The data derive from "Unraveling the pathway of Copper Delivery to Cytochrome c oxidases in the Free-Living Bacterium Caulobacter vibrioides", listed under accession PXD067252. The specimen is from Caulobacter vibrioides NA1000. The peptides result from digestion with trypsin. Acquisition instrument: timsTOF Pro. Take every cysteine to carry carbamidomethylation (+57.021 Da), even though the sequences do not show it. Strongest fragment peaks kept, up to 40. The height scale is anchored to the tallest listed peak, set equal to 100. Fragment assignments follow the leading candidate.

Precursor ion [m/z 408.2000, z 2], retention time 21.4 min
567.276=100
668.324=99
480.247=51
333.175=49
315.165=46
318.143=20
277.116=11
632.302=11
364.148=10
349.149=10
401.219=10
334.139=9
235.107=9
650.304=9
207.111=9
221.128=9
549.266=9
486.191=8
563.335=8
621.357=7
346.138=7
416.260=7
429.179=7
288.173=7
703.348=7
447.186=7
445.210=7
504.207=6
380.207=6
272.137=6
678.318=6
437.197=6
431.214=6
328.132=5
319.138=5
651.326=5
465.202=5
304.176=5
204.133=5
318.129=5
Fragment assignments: 204.133 is y2 +GK, 333.175 is y3 +E, 480.247 is y4 +F, 567.276 is y5 +S, 668.324 is y6 +T, 315.165 is y3-H2O, 549.266 is y5-H2O, 650.304 is y6-H2O, 318.143 is b3-H2O, 221.128 is a2, 207.111 is SF-CO internal, 235.107 is SF internal, 277.116 is FE internal, 334.139 is FEG internal, 346.138 is SFE-H2O internal, 364.148 is SFE internal
Potential peptides:
- FTSFEGK - 99%
Formula: C38H54N8O12
Monoisotopic mass: 814.3861 Da
Precursor error: -0.8 ppm
Explained intensity: 73%
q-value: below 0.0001
Protein match: Arginine--tRNA ligase (argS, B8H4W0)
Location: 474-480
Measured neutral mass: 814.385 Da
Order not fixed by the main ion series: G6-K7